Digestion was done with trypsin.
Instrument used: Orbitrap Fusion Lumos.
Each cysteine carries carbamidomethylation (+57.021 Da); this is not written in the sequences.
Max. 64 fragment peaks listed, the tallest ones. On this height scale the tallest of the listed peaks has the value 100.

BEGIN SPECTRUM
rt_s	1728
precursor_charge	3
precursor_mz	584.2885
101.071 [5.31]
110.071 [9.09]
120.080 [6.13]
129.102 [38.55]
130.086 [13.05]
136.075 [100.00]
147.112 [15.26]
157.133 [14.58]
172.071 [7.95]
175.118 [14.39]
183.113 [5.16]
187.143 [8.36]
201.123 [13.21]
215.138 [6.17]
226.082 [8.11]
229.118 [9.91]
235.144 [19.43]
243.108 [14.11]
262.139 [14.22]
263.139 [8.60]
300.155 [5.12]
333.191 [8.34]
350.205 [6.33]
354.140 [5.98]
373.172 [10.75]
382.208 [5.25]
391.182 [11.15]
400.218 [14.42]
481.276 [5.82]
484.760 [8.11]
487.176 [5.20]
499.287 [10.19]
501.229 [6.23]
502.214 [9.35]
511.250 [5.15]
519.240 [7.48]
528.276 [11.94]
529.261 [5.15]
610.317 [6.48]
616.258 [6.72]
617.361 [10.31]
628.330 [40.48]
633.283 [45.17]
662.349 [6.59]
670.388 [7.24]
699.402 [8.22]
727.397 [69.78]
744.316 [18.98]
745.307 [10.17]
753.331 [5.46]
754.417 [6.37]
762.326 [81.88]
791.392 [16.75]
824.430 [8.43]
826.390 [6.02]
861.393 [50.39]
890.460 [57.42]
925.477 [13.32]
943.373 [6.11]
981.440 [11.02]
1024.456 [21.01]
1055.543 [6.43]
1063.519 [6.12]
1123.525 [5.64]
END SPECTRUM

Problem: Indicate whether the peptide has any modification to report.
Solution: Negative.

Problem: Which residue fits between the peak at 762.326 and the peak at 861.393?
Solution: The gap equals 99.067 and corresponds to valine (V), which has a residue mass of 99.068.

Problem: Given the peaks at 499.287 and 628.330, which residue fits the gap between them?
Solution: The difference is 129.043, which corresponds to glutamate (E), residue mass 129.043.

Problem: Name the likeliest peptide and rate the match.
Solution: VGDKVEVYVENQEDK
Probability correct: 0.99
Also possible: n/a

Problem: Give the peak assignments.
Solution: [(147.112, "y1"), (262.139, "y2"), (391.182, "y3"), (519.240, "y4"), (633.283, "y5"), (762.326, "y6"), (861.393, "y7"), (1024.456, "y8"), (1123.525, "y9"), (826.390, "y14(2+)"), (400.218, "b4"), (499.287, "b5"), (628.330, "b6"), (727.397, "b7"), (890.460, "b8"), (130.086, "y1-17"), (373.172, "y3-18"), (501.229, "y4-18"), (502.214, "y4-17"), (616.258, "y5-17"), (744.316, "y6-18"), (382.208, "b4-18"), (481.276, "b5-18"), (610.317, "b6-18"), (129.102, "a2"), (699.402, "a7"), (201.123, "internal VE-28"), (229.118, "internal VE"), (235.144, "internal VY-28"), (243.108, "internal NQ"), (263.139, "internal VY"), (487.176, "internal NQED"), (101.071, "imm(Q)"), (136.075, "imm(Y)")]